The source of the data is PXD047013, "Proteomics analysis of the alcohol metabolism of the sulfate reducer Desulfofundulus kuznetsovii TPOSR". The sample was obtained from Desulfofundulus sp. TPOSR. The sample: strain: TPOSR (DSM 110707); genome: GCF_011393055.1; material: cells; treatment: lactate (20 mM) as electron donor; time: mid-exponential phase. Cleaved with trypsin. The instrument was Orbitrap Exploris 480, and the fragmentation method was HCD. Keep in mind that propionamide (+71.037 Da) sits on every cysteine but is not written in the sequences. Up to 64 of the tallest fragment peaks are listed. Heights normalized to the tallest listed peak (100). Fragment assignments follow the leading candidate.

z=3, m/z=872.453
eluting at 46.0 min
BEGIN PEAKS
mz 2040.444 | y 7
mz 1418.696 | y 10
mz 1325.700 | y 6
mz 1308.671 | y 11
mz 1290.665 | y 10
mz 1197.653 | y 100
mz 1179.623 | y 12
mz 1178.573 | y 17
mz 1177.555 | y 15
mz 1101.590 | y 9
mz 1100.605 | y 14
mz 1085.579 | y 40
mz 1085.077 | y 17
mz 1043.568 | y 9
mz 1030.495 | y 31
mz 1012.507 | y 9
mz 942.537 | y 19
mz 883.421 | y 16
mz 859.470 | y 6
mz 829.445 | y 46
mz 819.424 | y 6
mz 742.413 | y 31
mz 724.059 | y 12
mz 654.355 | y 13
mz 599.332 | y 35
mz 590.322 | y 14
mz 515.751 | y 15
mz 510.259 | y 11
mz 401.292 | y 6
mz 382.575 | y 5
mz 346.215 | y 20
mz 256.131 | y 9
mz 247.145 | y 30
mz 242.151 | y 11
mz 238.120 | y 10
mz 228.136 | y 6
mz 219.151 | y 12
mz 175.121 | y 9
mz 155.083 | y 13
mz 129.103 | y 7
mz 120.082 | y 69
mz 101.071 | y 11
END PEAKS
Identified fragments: 175.121 is y1, 401.292 is y3, 742.413 is y6, 829.445 is y7, 942.537 is y8, 1043.568 is y9, 1100.605 is y10, 1197.653 is y11, 599.332 is y11 2+, 1325.700 is y12, 510.259 is b5, 883.421 is b9, 1030.495 is b10, 1177.555 is b11, 1290.665 is b12, 1418.696 is b13, 1179.623 is y11-H2O, 590.322 is y11-H2O 2+, 1308.671 is y12-NH3, 654.355 is y12-H2O 2+, 155.083 is PG internal, 238.120 is PGT-H2O internal, 242.151 is IQ internal, 256.131 is PGT internal, 101.071 is immonium Q, 120.082 is immonium F
Putative IDs:
#1 SPPEVGTTNFFIQPGTISPEDLIR	high, 99%
Molecular formula: C118H183N29O38; Calculated mass: 2614.3279 Da; Matched intensity: 71%; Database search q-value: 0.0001; From protein: PmbA protein (SAMN02745219_01742, A0A1M6GI57); Measured neutral mass: 2614.337 Da